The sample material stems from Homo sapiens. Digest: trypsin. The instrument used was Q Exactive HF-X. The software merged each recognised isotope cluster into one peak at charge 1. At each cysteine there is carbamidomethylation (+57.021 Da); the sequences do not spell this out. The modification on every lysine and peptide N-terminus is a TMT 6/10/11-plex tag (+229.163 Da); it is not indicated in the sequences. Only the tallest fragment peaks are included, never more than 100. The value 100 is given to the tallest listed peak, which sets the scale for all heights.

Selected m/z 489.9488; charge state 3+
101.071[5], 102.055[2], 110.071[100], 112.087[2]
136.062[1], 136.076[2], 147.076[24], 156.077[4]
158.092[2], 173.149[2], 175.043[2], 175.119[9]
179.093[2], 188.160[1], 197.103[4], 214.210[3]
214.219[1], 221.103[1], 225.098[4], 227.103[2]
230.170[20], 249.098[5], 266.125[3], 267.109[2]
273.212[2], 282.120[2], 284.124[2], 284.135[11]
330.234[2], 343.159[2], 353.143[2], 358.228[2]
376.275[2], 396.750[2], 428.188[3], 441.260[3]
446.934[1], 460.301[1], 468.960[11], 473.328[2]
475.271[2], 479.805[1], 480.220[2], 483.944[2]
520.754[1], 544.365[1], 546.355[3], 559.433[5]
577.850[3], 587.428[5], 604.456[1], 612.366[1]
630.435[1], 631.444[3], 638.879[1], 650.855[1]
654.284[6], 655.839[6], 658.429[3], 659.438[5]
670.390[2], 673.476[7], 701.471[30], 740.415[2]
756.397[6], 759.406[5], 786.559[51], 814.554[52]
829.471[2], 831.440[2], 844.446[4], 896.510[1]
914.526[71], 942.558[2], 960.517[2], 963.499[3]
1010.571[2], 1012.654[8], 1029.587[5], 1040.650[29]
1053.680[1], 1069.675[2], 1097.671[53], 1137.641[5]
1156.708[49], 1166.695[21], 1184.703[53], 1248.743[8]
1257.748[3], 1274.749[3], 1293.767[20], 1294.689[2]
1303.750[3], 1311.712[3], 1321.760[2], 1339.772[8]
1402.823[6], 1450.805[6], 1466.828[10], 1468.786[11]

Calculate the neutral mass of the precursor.
The neutral mass is 1466.825 Da, from (m/z − 1.00728) × 3.

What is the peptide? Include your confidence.
KNIPEGSHQ, high

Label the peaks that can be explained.
101.071 is Imm-Q, 102.055 is Imm-E, 110.071 is Imm-H, 147.076 is y1, 197.103 is internal-SH-CO, 225.098 is internal-SH, 227.103 is internal-PE, 230.170 is tag ion, 266.125 is y2-H2O, 267.109 is y2-NH3, 282.120 is internal-GSH, 284.124 is internal-PEG, 284.135 is y2, 428.188 is y4, 483.944 is prec-H2O^3+, 559.433 is a1, 587.428 is b1, 654.284 is y6, 673.476 is a2, 701.471 is b2, 786.559 is a3, 814.554 is b3, 1012.654 is a5, 1040.650 is b5, 1069.675 is a6, 1097.671 is b6, 1156.708 is a7, 1166.695 is b7-H2O, 1184.703 is b7, 1293.767 is a8, 1303.750 is b8-H2O, 1321.760 is b8